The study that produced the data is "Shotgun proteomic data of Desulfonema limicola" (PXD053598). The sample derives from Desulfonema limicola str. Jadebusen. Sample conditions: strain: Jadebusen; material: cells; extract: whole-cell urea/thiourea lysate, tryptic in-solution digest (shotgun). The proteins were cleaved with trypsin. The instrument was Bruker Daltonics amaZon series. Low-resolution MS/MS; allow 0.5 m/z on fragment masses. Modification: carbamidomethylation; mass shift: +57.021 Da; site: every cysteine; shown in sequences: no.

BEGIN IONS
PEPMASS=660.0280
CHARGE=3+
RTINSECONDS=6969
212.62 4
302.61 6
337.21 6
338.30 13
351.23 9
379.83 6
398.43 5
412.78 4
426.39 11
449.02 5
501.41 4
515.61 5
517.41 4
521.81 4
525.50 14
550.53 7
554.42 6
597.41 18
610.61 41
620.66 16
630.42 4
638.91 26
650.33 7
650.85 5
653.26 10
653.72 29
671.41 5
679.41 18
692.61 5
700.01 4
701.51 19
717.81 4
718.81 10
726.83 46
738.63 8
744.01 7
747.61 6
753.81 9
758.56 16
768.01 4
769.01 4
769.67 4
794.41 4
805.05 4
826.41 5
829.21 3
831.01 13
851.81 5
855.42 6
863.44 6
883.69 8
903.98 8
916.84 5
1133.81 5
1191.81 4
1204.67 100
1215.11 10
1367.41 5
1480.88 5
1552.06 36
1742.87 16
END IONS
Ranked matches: {"VLNVVGRPVDGLGPISQEK isolated at M+1": 0.40, "VLN[Deamidated]VVGRPVDGLGPISQEK": 0.30}
A deamidated peptide is hard to tell from a heavier isotope of the unmodified one.
Measured neutral mass: 1977.062 Da (M+1 peak)
Annotated peaks under the best match:
y14^2+	726.83
b12^2+	610.61
y15	1552.06
b13^2+	638.91
y6	701.51
y7	758.56
y12^2+	620.66
b5	525.50
b4	426.39
y6^2+	351.23
b7	738.63
b15^2+	744.01
y7^2+	379.83
b17^2+	851.81
a4	398.43